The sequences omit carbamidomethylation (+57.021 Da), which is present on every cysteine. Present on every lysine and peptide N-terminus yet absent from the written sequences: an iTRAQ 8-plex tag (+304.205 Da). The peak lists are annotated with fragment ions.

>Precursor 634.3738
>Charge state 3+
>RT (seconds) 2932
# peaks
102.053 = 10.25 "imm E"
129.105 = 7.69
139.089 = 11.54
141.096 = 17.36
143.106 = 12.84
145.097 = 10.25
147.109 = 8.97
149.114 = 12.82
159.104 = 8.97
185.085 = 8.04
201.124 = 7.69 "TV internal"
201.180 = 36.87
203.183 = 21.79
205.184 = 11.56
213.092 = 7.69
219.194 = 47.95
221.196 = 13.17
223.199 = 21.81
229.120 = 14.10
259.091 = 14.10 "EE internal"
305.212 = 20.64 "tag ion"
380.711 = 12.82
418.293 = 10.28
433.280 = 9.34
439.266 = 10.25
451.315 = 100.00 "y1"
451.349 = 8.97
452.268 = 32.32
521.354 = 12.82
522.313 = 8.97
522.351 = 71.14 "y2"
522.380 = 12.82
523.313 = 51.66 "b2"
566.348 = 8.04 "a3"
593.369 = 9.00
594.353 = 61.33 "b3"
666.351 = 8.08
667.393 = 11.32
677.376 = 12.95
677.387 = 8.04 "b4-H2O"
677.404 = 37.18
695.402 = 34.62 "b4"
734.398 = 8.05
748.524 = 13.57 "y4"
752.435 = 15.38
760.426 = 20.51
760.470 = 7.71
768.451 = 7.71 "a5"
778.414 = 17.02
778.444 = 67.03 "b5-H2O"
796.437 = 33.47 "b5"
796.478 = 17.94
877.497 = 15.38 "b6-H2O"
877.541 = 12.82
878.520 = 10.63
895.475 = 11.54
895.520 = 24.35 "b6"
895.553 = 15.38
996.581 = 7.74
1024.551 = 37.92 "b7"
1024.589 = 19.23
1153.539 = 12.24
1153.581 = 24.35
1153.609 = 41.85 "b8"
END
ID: FAATTVEEILAK (prob. 0.99)
Modifications: only the fixed ones
Precursor mass error: -7.1 ppm
Share of listed intensity explained: 48%
Bonds covered: 9 of 11
Organism: Felis catus
Measured neutral mass: 1900.100 Da

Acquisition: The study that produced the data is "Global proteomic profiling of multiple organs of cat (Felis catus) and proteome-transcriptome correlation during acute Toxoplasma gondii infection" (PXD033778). Species sampled: Felis catus. Sample details: time: 7 days post-infection. The proteins underwent trypsin digestion. Mass spectrometer: TripleTOF 5600.